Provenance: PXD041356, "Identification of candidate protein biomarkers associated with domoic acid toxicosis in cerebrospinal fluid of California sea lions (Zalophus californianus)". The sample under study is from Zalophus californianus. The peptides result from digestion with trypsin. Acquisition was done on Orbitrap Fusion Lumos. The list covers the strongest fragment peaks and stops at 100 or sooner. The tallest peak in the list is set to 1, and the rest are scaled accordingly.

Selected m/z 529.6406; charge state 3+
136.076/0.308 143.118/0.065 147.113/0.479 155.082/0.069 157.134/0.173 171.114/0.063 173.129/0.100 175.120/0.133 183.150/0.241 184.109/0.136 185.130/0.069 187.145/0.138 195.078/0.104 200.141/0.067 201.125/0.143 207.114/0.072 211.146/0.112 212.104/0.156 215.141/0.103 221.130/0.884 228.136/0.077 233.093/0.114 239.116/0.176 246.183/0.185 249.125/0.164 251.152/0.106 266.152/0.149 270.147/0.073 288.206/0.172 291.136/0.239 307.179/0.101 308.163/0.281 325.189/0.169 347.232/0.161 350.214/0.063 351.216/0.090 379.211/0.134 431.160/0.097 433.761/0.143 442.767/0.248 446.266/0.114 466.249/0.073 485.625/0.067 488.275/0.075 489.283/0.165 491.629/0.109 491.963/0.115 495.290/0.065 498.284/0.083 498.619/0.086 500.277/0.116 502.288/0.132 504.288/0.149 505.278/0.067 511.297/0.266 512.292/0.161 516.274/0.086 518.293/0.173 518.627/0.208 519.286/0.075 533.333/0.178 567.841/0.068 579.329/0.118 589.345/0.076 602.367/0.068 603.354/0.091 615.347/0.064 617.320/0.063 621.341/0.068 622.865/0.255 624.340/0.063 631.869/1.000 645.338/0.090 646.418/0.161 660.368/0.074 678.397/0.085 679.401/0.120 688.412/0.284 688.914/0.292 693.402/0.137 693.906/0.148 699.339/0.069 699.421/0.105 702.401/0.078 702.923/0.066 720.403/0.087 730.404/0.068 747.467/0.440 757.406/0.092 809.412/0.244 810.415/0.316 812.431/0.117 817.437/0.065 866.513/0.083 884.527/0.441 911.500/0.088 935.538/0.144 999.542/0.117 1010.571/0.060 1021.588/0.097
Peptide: NPLGAIHHTISVTVK, 99%
Mods: none
Monoisotopic mass: 1585.8940 Da
Mass error: +3.7 ppm
Protein: Neuronal cell adhesion molecule (NRCAM, A0A6J2BBU1)
Residues: 344-358
Observed mass: 1585.900 Da
Order taken from the database: S11-V12
Peak identities:
631.869 → y_12^2+
147.113 → y_1
884.527 → y_8
747.467 → y_7
688.914 → y_13^2+ isotope
688.412 → y_13^2+
308.163 → b_3-NH3
511.297 → y_9^2+
622.865 → y_12-H2O^2+
442.767 → y_8^2+
246.183 → y_2
533.333 → y_5
325.189 → b_3
347.232 → y_3
646.418 → y_6
212.104 → b_2
433.761 → y_8-H2O^2+
184.109 → a_2
379.211 → internal GAIH
502.288 → y_9-H2O^2+
679.401 → y_13-H2O^2+
491.963 → y_14^3+ isotope
491.629 → y_14^3+
195.078 → b_2-NH3
215.141 → y_4-NH3^2+
307.179 → b_3-H2O
1021.588 → y_9
603.354 → y_11^2+
866.513 → y_8-H2O
519.286 → b_10-NH3^2+
567.841 → y_10^2+